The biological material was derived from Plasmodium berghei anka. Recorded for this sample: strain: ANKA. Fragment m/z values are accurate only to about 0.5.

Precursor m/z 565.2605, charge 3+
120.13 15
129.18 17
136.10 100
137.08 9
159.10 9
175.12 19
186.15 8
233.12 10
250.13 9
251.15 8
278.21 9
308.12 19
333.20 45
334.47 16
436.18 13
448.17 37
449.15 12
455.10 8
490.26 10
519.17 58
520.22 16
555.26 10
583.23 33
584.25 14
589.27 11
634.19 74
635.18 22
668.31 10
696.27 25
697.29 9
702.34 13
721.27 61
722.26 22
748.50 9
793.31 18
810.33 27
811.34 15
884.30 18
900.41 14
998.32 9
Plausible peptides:
- KFC(cam)FINYSDADSAR [0.99]
Modified residues: carbamidomethylation on C3; Precursor error: +1.8 ppm; Share of listed intensity explained: 79%; Backbone bonds with an ion: 10 of 13; Observed mass: 1692.760 Da; Order taken from the database: K1-C3, S12-A13
Peaks accounted for: Y immonium at 136.10 | y6 at 634.19 | y7 at 721.27 | y5 at 519.17 | y3 at 333.20 | y4 at 448.17 | b4 at 583.23 | b6 at 810.33 | b5 at 696.27 | y7 M+1 at 722.26 | y6 M+1 at 635.18 | y1 at 175.12 | y8 at 884.30 | b6-NH3 at 793.31 | y5 M+1 at 520.22 | F immonium at 120.13 | b6 M+1 at 811.34 | b4 M+1 at 584.25 | b3 at 436.18 | y4 M+1 at 449.15 | a4 at 555.26 | a5 at 668.31 | b5 M+1 at 697.29 | y9 at 998.32